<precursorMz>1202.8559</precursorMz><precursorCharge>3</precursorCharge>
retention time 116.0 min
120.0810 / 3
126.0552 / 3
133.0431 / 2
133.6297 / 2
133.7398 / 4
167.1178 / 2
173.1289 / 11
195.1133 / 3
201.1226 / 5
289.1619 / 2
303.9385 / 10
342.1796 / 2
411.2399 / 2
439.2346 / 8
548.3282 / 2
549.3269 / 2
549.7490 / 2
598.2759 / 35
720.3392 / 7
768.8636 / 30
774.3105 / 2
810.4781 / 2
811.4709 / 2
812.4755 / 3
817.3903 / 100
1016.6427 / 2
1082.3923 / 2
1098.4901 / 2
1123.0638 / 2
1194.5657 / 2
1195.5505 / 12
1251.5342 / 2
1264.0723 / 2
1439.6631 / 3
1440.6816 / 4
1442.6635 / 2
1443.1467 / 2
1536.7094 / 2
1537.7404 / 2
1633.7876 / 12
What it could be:
1. TVSDC(+57.02)C(+57.02)PDFWDFC(+57.02)LGIPPPFPPVQGC(+57.02)MHGGR - 0.90
Modifications: carbamidomethylation on C5, carbamidomethylation on C6, carbamidomethylation on C13 and carbamidomethylation on C26 | Elemental formula: C159H228N42O45S5 | Calculated monoisotopic mass: 3605.5447 Da | Error: +0.3 ppm | Intensity explained: 84% | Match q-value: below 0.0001 | From protein: Tubulointerstitial nephritis antigen-like (Tinagl1, Q99JR5) | Taxon: Mus musculus
Annotation: y15++ 817.39; y11++ 598.28; y14++ 768.86; y15 1633.79; y11 1195.55; a2 173.13; internal PPPF 439.23; y13++ 720.34; b2 201.12; y13 1439.66; immonium F 120.08; internal PP 195.11; y14 1536.71; immonium C(cam) 133.04; y3 289.16; y7 774.31; y25++ 1442.66; y10 1098.49; internal PP-CO 167.12; b9 1082.39; y10++ 549.75; internal PPF 342.18

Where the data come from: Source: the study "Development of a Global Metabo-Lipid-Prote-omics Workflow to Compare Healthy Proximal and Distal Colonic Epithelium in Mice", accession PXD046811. The sample originates from Mus musculus. Sample conditions: genotype: wild type; health: healthy. Proteolysis was carried out with trypsin. Instrument: Q Exactive HF-X, HCD.